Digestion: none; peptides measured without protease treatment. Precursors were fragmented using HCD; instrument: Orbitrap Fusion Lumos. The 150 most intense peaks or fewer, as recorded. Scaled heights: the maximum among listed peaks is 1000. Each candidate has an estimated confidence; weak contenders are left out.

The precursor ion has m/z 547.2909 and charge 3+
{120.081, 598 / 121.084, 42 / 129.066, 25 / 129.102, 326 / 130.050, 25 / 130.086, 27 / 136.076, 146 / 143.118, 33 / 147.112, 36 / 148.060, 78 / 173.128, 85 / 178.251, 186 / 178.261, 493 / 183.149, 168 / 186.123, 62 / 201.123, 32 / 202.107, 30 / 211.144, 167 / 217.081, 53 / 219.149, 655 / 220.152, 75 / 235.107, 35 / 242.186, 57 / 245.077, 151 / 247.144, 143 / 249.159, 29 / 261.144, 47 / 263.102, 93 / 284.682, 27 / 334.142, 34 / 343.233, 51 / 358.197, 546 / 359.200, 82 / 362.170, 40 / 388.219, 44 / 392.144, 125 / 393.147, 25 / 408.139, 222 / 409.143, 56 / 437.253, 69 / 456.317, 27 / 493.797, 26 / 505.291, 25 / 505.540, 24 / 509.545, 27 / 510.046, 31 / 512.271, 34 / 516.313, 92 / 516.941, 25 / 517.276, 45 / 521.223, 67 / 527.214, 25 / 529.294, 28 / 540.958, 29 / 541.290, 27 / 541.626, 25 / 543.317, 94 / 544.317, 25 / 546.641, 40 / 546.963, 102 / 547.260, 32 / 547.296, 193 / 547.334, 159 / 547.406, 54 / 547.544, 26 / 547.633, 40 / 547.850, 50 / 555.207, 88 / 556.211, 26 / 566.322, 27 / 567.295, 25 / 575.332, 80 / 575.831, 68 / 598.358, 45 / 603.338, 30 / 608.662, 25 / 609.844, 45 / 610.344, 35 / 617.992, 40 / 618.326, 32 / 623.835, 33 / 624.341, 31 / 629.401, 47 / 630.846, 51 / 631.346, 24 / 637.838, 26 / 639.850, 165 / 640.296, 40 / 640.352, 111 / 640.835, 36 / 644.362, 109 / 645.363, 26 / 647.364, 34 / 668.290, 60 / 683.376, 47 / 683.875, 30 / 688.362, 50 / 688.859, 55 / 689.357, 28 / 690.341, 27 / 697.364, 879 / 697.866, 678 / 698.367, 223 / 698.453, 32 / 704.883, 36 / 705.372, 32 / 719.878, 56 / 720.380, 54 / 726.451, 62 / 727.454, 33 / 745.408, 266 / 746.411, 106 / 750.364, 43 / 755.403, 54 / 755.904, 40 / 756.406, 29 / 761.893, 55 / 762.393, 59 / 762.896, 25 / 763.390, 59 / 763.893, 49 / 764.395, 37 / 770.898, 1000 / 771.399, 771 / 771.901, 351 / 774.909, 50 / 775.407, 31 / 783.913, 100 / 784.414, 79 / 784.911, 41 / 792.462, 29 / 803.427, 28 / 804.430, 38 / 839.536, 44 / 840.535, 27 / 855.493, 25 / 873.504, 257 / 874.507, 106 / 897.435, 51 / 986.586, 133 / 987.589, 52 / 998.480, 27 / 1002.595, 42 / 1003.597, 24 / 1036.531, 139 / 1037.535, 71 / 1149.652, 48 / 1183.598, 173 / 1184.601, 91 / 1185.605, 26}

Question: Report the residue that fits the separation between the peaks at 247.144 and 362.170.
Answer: A gap of 115.026 fits aspartate (D), residue mass 115.027.

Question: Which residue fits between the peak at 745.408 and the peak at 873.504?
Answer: For a gap of 128.096, the match is lysine (K), with residue mass 128.095.

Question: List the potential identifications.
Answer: {"VFDEYLKTTGKPIE": "very strong, 99%"}

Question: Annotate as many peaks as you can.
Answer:
120.081	imm F
121.084	imm F 13C
130.050	y1-18
136.076	imm Y
148.060	y1
183.149	int PI-28
186.123	int GK
211.144	int PI
217.081	int DE-28
219.149	a2
220.152	a2 13C
235.107	int FD-28
242.186	int LK
245.077	int DE
247.144	b2
261.144	y2
263.102	int FD
343.233	int LKT
358.197	y3
359.200	y3 13C
362.170	b3
388.219	int KTTG
392.144	int FDE
393.147	int FDE 13C
408.139	int DEY
409.143	int DEY 13C
437.253	y8^2
493.797	y9^2
521.223	int DEYL
543.317	y5
544.317	y5 13C
555.207	int FDEY
556.211	int FDEY 13C
566.322	y10-18^2
575.332	y10^2
575.831	y10^2 13C
630.846	y11-18^2
631.346	y11-18^2 13C
639.850	y11^2
640.352	y11^2 13C
644.362	y6
645.363	y6 13C
688.362	y12-18^2
688.859	y12-18^2 13C
689.357	y12-18^2 13C2
697.364	y12^2
697.866	y12^2 13C
698.367	y12^2 13C2
745.408	y7
746.411	y7 13C
761.893	y13-18^2
762.393	y13-18^2 13C
762.896	y13-18^2 13C2
770.898	y13^2
771.399	y13^2 13C
771.901	y13^2 13C2
855.493	y8-18
873.504	y8
874.507	y8 13C
986.586	y9
987.589	y9 13C
1149.652	y10

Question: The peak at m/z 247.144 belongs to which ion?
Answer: The m/z 247.144 peak is b2, meaning the first 2 residues (VF), charge 1+.